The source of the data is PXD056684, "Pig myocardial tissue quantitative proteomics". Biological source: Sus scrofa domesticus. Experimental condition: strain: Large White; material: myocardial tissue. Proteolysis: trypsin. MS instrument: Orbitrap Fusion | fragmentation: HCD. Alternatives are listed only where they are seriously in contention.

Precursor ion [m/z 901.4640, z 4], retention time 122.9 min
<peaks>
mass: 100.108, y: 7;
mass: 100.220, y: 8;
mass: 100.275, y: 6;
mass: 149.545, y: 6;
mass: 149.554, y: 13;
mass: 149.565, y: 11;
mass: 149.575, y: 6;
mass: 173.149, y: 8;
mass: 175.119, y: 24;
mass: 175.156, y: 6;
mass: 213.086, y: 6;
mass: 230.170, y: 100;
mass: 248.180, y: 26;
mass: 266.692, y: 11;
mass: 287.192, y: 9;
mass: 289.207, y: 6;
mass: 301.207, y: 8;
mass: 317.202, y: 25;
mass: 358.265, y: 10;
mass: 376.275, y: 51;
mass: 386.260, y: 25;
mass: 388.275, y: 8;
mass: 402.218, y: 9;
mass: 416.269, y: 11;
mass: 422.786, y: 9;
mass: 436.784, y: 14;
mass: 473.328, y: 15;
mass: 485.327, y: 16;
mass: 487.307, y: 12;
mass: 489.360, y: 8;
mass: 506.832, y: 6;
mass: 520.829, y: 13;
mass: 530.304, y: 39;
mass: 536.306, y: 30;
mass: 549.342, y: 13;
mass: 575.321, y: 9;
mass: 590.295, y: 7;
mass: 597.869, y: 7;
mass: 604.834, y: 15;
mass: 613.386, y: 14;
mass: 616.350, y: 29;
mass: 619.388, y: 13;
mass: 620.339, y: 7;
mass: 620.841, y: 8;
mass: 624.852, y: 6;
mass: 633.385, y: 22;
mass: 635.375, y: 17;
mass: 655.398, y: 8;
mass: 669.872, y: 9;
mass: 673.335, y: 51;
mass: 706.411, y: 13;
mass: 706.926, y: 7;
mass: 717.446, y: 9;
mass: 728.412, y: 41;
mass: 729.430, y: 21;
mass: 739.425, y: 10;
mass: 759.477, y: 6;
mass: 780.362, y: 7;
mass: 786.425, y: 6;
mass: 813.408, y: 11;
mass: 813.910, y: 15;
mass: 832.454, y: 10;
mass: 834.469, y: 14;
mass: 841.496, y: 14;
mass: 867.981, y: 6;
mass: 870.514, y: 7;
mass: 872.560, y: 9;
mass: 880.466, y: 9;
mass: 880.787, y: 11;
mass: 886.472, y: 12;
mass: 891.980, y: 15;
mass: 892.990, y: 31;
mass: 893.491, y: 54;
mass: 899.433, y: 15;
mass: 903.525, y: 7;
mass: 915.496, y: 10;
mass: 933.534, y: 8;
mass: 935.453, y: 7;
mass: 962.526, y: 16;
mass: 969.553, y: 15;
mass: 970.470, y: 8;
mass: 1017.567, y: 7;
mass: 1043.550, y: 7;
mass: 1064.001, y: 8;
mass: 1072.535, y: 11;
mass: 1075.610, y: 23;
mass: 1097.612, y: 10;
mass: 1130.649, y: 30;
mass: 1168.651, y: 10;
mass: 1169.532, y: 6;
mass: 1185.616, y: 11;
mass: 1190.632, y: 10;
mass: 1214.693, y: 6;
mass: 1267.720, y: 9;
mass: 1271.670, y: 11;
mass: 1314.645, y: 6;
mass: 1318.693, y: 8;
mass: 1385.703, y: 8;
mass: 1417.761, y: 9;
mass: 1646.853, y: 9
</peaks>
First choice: (tmt)-GN(deam)K(tmt)IPAGPAPDADAAGDSGASDEWVFDRK(tmt)
Probability: 99%
Calculated mass: 3601.8257 Da; Precursor mass error: +0.3 ppm; Explained intensity: 26%; Cleavages seen: 16 of 28; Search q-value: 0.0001; Observed mass: 3601.827 Da
Peaks accounted for: y1 at 376.275 | y2(2+) at 266.692 | y7(2+) at 604.834 | y12(2+) at 813.408 | y14(2+) at 899.433 | y16(2+) at 970.470 | y20(2+) at 1169.532 | b1 at 287.192 | b2 at 402.218 | b3 at 759.477 | b4 at 872.560 | b4(2+) at 436.784 | b6(2+) at 520.829 | b7(2+) at 549.342 | b8(2+) at 597.869 | b9(2+) at 633.385 | b11(2+) at 739.425 | b13(2+) at 832.454 | b14(2+) at 867.981 | y1-H2O at 358.265 | intact tag at 230.170 | y12(2+)+i at 813.910